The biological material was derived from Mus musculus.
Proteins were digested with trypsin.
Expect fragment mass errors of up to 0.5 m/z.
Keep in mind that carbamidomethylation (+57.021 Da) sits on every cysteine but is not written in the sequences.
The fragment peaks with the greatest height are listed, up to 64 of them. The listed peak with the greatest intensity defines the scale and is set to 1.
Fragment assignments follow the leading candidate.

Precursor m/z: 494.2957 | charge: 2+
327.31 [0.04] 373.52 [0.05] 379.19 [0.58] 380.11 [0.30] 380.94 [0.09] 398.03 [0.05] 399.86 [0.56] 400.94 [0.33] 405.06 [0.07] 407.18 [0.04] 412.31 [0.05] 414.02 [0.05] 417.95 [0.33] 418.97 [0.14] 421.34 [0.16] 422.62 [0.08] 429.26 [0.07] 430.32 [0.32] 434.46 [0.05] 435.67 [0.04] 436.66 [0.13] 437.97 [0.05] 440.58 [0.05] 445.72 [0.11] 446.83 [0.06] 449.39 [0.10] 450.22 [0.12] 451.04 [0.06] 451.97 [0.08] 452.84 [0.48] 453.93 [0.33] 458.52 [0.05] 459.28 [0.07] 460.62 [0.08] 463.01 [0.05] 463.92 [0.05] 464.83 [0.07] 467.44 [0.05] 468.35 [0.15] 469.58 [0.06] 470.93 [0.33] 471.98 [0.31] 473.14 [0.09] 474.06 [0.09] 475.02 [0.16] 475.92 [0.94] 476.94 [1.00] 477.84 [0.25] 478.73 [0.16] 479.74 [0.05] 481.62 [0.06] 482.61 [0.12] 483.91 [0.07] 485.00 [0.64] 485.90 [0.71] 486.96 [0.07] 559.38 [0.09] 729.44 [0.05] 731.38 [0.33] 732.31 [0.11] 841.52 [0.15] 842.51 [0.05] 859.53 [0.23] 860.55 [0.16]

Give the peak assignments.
[(559.38, "y5+"), (731.38, "y7+"), (859.53, "y8+"), (430.32, "y8++"), (429.26, "b4+"), (841.52, "b8+"), (412.31, "b4-NH3+"), (468.35, "b5-H2O+"), (421.34, "b8++ or y8-H2O++"), (485.00, "prec-H2O++"), (732.31, "y7+ iso1"), (860.55, "y8+ iso1")]

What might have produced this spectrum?
KKGDGEILK [fairly high, 95%]

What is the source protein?
Activator of 90 kDa heat shock protein ATPase homolog 2 (Ahsa2, Q8N9S3), residues 125 to 133.